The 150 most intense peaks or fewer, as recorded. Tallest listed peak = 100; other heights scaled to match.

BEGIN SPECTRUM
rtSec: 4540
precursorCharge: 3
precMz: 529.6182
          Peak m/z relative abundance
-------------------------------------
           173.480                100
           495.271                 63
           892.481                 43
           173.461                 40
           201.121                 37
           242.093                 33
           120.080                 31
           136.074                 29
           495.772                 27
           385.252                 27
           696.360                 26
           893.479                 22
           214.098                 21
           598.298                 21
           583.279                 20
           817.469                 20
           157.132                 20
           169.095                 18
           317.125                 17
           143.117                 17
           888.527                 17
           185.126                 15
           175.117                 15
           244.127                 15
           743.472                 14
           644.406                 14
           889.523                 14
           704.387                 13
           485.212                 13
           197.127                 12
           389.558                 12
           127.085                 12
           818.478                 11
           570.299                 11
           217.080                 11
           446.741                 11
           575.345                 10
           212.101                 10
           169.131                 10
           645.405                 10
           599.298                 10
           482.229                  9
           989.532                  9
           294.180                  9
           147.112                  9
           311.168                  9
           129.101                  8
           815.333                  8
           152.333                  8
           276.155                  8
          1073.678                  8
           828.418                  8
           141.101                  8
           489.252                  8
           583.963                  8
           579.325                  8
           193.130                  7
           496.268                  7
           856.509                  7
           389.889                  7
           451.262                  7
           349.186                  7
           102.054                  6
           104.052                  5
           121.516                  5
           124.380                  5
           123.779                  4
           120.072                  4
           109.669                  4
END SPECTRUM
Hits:
#1 C(cam)GVPAIPPVITGYSR [almost certain, 99%]
Molecular formula: C71H115N19O20S
Theoretical neutral mass: 1585.8286 Da
Explained intensity: 33%
Backbone bonds with an ion: 8 of 14
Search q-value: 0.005
Observed mass: 1585.833 Da
Peak labels: 136.07 (imm. Y) | 175.12 (y1) | 294.18 (int(PPV)) | 317.13 (b3) | 446.74 (y8^2) | 482.23 (y4) | 485.21 (b5) | 495.27 (y9^2) | 495.77 (y9^2 isotope) | 570.30 (a6) | 583.28 (y5) | 598.30 (b6) | 599.30 (b6 isotope) | 696.36 (y6) | 892.48 (y8) | 893.48 (y8 isotope) | 989.53 (y9)

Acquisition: Sample organism: Labeo rohita. Experimental condition: material: intestine tissue; treatment: vehicle (PBS injection); time: 48 hours post infection. The protease here was trypsin. For these measurements the instrument was Orbitrap Fusion and fragmentation was done by HCD.